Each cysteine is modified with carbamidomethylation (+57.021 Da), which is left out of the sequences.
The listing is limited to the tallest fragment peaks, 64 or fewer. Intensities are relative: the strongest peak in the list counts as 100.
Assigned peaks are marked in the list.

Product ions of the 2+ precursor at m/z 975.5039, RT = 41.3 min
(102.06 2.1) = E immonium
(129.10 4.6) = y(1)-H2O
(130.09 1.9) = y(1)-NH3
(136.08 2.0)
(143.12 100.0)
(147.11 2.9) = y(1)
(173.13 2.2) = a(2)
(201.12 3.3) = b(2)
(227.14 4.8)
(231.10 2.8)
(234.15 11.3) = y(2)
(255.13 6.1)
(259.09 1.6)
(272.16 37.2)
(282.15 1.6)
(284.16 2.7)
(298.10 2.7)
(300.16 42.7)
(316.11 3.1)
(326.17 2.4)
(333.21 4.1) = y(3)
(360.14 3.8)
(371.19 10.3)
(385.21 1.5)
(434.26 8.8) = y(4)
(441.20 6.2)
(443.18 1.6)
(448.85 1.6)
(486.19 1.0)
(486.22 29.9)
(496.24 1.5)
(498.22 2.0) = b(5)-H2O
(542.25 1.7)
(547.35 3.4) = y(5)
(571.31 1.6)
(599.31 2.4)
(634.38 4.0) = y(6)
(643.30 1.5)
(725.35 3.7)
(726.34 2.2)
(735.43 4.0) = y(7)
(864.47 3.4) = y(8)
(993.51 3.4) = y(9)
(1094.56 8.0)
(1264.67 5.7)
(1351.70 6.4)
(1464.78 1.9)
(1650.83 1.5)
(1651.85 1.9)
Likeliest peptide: SLEADLSGIAEETSLTVSK
Match probability: 85%
Formula: C82H140N20O34 | Explained intensity: 17% | Bond coverage: 10 of 18 | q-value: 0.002 | Organism: Equus caballus | Peptide ends: one end was not made by the enzyme | Order not fixed by the main ion series: S1-L2, E3-A10

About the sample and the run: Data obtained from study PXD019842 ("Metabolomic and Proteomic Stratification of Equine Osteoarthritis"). Taxon: Equus caballus. Sample details: material: synovial fluid; extract: native (no depletion). The enzyme used for digestion was trypsin. For these measurements the instrument was Q Exactive.